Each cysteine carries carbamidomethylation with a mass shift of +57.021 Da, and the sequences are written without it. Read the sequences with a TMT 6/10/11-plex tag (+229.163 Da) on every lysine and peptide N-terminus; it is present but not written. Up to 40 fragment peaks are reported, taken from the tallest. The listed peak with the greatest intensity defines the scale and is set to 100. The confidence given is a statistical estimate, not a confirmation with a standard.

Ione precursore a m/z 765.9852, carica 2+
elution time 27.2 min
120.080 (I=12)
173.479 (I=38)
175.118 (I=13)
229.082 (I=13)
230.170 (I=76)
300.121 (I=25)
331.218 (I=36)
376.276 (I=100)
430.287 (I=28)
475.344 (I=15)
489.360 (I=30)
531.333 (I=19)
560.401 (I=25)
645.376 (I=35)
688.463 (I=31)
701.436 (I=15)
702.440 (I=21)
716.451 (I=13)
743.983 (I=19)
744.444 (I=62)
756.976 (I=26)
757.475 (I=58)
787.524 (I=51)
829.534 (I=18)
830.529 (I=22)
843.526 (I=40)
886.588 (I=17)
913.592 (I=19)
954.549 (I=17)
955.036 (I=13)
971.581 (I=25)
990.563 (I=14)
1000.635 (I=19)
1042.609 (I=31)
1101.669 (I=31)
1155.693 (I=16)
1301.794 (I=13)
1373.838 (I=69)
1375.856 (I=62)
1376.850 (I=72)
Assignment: TVTNVVQALK, very high
Monoisotopic mass: 1529.9547 Da; Matched intensity: 62%; Cleavages seen: 9 of 9; Protein: Uncharacterized protein (CHLRE_01g001100v5, A0A2K3E4N7); Species: Chlamydomonas reinhardtii; Stretches of unproven order: none
Peak annotations: intact tag (230.17) | b1 (331.22) | y1 (376.28) | b2 (430.29) | y2 (489.36) | b3 (531.33) | y3 (560.40) | b4 (645.38) | y4 (688.46) | a5 (716.45) | b5 (744.44) | prec-H2O^2 (756.98) | prec-NH3^2 (757.48) | y5 (787.52) | b6 (843.53) | y6 (886.59) | b7-NH3 (954.55) | b7 (971.58) | y7 (1000.64) | b8 (1042.61) | y8 (1101.67) | b9 (1155.69)

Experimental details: Taxonomy: Chlamydomonas reinhardtii. Experimental condition: material: extracellular vesicles from culture medium. Digest: trypsin. Instrument: Orbitrap Fusion, HCD.